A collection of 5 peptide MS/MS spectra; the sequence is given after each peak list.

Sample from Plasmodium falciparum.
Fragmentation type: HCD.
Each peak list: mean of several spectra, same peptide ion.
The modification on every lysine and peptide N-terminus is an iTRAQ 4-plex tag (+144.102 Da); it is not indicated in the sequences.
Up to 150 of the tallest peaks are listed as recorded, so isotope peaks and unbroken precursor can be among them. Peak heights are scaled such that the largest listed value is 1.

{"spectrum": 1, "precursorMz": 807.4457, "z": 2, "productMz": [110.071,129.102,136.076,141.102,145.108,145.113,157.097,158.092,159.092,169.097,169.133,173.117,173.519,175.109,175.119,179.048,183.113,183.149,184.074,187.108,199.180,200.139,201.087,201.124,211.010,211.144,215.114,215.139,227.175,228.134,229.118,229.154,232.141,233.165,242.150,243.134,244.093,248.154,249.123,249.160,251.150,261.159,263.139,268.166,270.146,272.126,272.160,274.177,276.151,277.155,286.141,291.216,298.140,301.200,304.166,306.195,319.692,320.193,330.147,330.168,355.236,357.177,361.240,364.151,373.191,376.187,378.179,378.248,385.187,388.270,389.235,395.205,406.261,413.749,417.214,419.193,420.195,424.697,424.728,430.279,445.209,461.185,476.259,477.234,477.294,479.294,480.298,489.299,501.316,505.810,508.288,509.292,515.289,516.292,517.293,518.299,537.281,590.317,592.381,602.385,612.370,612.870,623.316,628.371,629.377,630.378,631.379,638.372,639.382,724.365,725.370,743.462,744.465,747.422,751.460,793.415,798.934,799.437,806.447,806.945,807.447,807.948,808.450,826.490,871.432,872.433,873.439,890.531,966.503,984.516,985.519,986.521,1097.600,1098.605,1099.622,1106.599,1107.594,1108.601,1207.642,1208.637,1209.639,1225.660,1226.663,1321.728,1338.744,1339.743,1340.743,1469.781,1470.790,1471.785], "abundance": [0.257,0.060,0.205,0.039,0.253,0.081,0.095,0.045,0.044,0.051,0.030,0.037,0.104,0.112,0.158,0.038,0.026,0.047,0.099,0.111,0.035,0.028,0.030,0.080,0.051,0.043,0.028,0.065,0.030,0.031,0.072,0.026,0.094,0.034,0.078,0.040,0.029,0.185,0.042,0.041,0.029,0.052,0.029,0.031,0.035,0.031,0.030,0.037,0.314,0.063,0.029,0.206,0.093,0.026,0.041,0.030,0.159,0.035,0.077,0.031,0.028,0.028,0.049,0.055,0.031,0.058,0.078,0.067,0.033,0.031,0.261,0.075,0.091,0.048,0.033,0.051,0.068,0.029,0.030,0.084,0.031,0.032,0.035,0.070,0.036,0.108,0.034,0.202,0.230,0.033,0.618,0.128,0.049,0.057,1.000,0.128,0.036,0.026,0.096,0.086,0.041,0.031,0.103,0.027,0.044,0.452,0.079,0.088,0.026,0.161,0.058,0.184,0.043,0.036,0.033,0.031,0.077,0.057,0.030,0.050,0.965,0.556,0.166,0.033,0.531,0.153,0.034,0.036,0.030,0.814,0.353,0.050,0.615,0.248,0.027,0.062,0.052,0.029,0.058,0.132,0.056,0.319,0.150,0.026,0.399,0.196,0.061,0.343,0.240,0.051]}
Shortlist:
#1 MLQIIFTDIYGR (99%)
Cleavages seen: 11 of 11
Fragment ions: imm(Y) = 136.076; tag ion = 145.108; y1-NH3 = 158.092; y1 = 175.119; internal-II-CO = 199.180; internal-DI-CO = 201.124; y2-NH3 = 215.114; internal-II = 227.175; internal-DI = 229.118; y2 = 232.141; internal-IF-CO = 233.165; internal-LQ = 242.150; a1 = 248.154; internal-FT = 249.123; internal-IY-CO = 249.160; internal-IF = 261.159; b1 = 276.151; internal-IY = 277.155; internal-TDI = 330.168; internal-LQI = 355.236; a2 = 361.240; internal-FTD = 364.151; y3-NH3 = 378.179; b2 = 389.235; y3 = 395.205; internal-IFTD = 477.234; a3 = 489.299; y4 = 508.288; y4+i = 509.292; b3 = 517.293; b3+i = 518.299; a4 = 602.385; b4-H2O = 612.370; y5 = 623.316; b4 = 630.378; b4+i = 631.379; y6 = 724.365; y6+i = 725.370; b5 = 743.462; b5+i = 744.465; prec-NH3²⁺ = 798.934; prec-NH3²⁺+i = 799.437; prec²⁺ = 807.447; prec²⁺+i = 807.948; prec²⁺+2i = 808.450; y7 = 871.432; y7+i = 872.433; y7+2i = 873.439; b6 = 890.531; y8-H2O = 966.503; y8 = 984.516; y8+i = 985.519; y8+2i = 986.521; y9 = 1097.600; y9+i = 1098.605; y9+2i = 1099.622; b8 = 1106.599; b8+i = 1107.594; b8+2i = 1108.601; y10-H2O = 1207.642; y10-NH3 = 1208.637; y10-NH3+i = 1209.639; y10 = 1225.660; y10+i = 1226.663; y11-NH3 = 1321.728; y11 = 1338.744; y11+i = 1339.743; y11+2i = 1340.743

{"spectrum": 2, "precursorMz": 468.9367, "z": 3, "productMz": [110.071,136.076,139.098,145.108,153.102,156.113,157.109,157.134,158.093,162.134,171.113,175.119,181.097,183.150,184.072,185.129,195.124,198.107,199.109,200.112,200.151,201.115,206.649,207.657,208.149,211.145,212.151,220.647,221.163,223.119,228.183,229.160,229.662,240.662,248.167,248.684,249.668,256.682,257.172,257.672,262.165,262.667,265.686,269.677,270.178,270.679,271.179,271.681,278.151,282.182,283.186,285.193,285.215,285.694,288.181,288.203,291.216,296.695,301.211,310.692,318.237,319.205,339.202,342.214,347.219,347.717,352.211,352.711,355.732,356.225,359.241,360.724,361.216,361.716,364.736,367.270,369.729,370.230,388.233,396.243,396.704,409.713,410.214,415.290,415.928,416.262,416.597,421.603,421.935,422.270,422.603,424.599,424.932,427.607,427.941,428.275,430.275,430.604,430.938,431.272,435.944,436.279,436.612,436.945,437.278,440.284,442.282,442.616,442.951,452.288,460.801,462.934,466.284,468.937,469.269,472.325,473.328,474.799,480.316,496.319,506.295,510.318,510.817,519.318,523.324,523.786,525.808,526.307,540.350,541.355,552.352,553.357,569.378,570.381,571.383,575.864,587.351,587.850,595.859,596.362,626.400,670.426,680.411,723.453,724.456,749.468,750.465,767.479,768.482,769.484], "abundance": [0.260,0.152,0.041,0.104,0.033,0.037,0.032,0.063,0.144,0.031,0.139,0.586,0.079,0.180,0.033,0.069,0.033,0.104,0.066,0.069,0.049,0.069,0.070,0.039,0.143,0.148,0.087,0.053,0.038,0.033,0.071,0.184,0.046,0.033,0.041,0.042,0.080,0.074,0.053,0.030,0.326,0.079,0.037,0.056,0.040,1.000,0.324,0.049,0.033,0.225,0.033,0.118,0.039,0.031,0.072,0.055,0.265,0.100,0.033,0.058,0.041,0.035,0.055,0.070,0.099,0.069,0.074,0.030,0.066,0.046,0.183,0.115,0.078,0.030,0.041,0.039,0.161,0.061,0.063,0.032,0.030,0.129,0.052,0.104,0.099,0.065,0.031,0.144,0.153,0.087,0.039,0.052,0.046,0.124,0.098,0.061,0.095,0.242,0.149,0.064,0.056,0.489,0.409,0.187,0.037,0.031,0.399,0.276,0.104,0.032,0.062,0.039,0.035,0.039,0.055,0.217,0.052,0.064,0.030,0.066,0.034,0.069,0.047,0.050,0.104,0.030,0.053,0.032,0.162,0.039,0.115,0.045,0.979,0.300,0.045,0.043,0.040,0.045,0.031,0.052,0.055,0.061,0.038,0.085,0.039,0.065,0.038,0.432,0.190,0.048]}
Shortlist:
#1 RRT[Phospho]PTPLALR (99%)
Cleavages seen: 9 of 9
Fragment ions: tag ion = 145.108; y1-H2O = 157.109; internal-LA-CO = 157.134; y1-NH3 = 158.093; internal-PT-CO = 171.113; y1 = 175.119; internal-PT-H2O = 181.097; internal-PL-CO = 183.150; internal-LA = 185.129; internal-PT = 199.109; internal-PL = 211.145; b2-NH3²⁺ = 220.647; b2²⁺ = 229.160; b2²⁺+i = 229.662; b3-H3PO4²⁺ = 270.679; b3-H3PO4²⁺+i = 271.179; b3-H3PO4²⁺+2i = 271.681; internal-PLA = 282.182; internal-PLA+i = 283.186; y5²⁺ = 285.193; y5²⁺+i = 285.694; y2 = 288.203; b1 = 301.211; b4-H3PO4²⁺ = 319.205; y3-NH3 = 342.214; y3 = 359.241; b5-H3PO4²⁺ = 369.729; b5-H3PO4²⁺+i = 370.230; b5-H2O²⁺ = 409.713; b5-H2O²⁺+i = 410.214; prec-H3PO4³⁺ = 436.279; prec-H3PO4³⁺+i = 436.612; prec-H3PO4³⁺+2i = 436.945; prec-H3PO4³⁺+3i = 437.278; b2-NH3 = 440.284; prec-H2O³⁺ = 462.934; prec³⁺ = 468.937; prec³⁺+i = 469.269; y4 = 472.325; y4+i = 473.328; b7-H3PO4²⁺ = 474.799; b8-H3PO4²⁺ = 510.318; b8-H3PO4²⁺+i = 510.817; b7²⁺ = 523.786; b3-H3PO4 = 540.350; b3-H3PO4+i = 541.355; y5-NH3 = 552.352; y5-NH3+i = 553.357; y5 = 569.378; y5+i = 570.381; y5+2i = 571.383; y6 = 670.426; y7-H2O = 749.468; y7-H2O+i = 750.465; y7 = 767.479; y7+i = 768.482; y7+2i = 769.484

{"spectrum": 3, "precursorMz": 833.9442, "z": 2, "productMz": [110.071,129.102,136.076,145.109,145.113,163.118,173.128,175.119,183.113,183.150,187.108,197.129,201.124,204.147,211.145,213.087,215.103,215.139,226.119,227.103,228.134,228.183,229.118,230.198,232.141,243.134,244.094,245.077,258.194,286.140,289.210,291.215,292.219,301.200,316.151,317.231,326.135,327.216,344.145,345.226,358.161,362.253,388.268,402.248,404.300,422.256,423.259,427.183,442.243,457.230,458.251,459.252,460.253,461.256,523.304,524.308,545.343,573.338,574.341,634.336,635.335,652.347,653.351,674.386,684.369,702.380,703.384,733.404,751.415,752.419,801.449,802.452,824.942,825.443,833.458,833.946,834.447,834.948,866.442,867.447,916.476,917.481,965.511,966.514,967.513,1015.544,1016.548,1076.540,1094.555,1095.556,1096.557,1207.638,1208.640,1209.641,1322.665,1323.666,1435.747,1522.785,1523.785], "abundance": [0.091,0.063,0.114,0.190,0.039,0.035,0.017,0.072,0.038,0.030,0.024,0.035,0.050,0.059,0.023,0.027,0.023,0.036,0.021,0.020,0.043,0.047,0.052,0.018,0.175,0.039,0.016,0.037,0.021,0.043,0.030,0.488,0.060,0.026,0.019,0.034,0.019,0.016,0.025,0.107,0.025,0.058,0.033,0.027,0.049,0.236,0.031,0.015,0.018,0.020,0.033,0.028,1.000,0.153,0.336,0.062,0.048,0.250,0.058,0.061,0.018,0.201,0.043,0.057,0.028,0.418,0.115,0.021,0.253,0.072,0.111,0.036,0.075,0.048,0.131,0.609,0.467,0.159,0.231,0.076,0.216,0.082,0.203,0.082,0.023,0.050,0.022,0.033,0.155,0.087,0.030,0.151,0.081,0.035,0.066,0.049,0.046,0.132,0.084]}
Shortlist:
#1 SLDLEVDVETMK (99%)
Cleavages seen: 11 of 11 | Protein match: High molecular weight rhoptry protein 3 (RhopH3, Q8I395) | Organism: Plasmodium falciparum
Fragment ions: tag ion = 145.109; internal-VD-CO = 187.108; internal-LD-CO = 201.124; a1 = 204.147; internal-VD = 215.103; internal-LE-CO = 215.139; internal-LD = 229.118; b1 = 232.141; internal-LE = 243.134; y1 = 291.215; y1+i = 292.219; a2 = 317.231; internal-EVD-H2O = 326.135; b2-H2O = 327.216; internal-EVD = 344.145; b2 = 345.226; internal-DLE = 358.161; y2 = 422.256; y2+i = 423.259; b3-H2O = 442.243; internal-DLEV = 457.230; b3 = 460.253; b3+i = 461.256; y3 = 523.304; y3+i = 524.308; a4 = 545.343; b4 = 573.338; b4+i = 574.341; y4-H2O = 634.336; y4-H2O+i = 635.335; y4 = 652.347; y4+i = 653.351; a5 = 674.386; b5-H2O = 684.369; b5 = 702.380; b5+i = 703.384; y5-H2O = 733.404; y5 = 751.415; y5+i = 752.419; b6 = 801.449; b6+i = 802.452; prec-H2O²⁺ = 824.942; prec-H2O²⁺+i = 825.443; prec²⁺ = 833.946; prec²⁺+i = 834.447; prec²⁺+2i = 834.948; y6 = 866.442; y6+i = 867.447; b7 = 916.476; b7+i = 917.481; y7 = 965.511; y7+i = 966.514; y7+2i = 967.513; b8 = 1015.544; b8+i = 1016.548; y8-H2O = 1076.540; y8 = 1094.555; y8+i = 1095.556; y8+2i = 1096.557; y9 = 1207.638; y9+i = 1208.640; y9+2i = 1209.641; y10 = 1322.665; y10+i = 1323.666; y11 = 1435.747

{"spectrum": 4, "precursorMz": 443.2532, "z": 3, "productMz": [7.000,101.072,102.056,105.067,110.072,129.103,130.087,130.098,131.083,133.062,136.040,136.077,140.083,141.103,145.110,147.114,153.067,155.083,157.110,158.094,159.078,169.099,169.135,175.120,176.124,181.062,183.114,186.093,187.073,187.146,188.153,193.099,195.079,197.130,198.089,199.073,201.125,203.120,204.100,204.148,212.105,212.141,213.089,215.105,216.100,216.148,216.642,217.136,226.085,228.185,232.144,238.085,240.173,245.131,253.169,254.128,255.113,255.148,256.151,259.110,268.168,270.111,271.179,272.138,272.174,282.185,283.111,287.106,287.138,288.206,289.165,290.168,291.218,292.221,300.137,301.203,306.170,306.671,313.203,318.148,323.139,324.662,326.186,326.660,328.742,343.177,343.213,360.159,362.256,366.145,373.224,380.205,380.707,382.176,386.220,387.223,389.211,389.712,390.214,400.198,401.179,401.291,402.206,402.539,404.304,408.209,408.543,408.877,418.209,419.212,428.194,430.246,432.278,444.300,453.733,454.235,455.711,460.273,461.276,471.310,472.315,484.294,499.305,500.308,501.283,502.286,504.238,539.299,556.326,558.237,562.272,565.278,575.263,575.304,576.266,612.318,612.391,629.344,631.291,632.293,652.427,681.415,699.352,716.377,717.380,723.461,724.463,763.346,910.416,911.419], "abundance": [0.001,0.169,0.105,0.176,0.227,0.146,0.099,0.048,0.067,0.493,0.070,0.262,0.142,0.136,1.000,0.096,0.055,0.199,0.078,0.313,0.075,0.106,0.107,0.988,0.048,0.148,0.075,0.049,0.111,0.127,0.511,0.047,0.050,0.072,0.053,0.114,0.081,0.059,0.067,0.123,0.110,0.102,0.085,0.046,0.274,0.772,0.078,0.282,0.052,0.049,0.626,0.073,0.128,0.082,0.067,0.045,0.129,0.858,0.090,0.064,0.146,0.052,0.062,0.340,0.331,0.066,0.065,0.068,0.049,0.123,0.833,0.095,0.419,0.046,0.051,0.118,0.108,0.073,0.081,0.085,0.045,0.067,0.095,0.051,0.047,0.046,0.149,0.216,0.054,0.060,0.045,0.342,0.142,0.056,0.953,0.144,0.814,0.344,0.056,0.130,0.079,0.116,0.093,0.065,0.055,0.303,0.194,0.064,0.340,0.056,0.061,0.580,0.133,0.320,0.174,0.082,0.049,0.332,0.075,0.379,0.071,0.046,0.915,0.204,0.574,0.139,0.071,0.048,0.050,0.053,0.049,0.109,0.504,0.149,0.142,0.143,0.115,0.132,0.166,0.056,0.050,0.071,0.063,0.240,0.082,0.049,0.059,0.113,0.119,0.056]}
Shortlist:
#1 SPGIISQASAPR (99%)
Cleavages seen: 10 of 11
Fragment ions: imm(Q) = 101.072; tag ion = 145.110; y1-H2O = 157.110; y1-NH3 = 158.094; y1 = 175.120; y1+i = 176.124; a1 = 204.148; b1 = 232.144; y2-NH3 = 255.148; y2-NH3+i = 256.151; internal-PGI = 268.168; y2 = 272.174; internal-SQA = 287.138; a2 = 301.203; y6-H2O²⁺ = 306.170; y6-H2O²⁺+i = 306.671; y3-NH3 = 326.186; y3 = 343.213; b3 = 386.220; b3+i = 387.223; y4 = 430.246; a4 = 471.310; a4+i = 472.315; b4 = 499.305; b4+i = 500.308; y5 = 501.283; y5+i = 502.286; y6-NH3 = 612.318; b5 = 612.391; y6 = 629.344; b6-H2O = 681.415; y7-NH3 = 699.352; y7 = 716.377; y7+i = 717.380

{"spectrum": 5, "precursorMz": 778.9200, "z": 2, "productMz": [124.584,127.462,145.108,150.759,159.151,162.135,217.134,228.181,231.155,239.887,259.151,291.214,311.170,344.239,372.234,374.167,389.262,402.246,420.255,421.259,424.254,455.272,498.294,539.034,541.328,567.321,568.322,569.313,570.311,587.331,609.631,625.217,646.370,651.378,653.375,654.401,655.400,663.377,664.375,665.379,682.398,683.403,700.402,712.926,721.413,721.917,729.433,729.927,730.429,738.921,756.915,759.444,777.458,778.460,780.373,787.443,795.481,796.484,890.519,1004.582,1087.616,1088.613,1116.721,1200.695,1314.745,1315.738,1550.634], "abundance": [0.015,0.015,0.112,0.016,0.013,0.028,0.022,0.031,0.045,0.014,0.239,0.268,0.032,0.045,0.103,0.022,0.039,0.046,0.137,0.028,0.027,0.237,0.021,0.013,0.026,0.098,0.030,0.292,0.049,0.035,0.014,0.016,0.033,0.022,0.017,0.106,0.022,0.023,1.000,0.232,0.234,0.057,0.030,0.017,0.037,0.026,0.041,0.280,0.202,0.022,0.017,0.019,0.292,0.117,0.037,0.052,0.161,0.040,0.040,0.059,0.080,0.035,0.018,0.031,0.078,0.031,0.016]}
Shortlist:
#1 NLT[Phospho]NILPFEK (99%)
Cleavages seen: 7 of 9
Fragment ions: tag ion = 145.108; a1 = 231.155; b1 = 259.151; y1 = 291.214; a2 = 344.239; b2 = 372.234; internal-PFE = 374.167; y2-H2O = 402.246; y2 = 420.255; y2+i = 421.259; b3-H3PO4 = 455.272; y3 = 567.321; y3+i = 568.322; b4-H3PO4 = 569.313; b4-H3PO4+i = 570.311; y4-H2O = 646.370; y4 = 664.375; y4+i = 665.379; b5-H3PO4 = 682.398; b5-H3PO4+i = 683.403; prec-H3PO4²⁺ = 729.927; prec-H3PO4²⁺+i = 730.429; y5-H2O = 759.444; b6-H3PO4 = 795.481; b6-H3PO4+i = 796.484; y7 = 1004.582; y8-H3PO4 = 1087.616; y8-H3PO4+i = 1088.613; y9-H3PO4 = 1200.695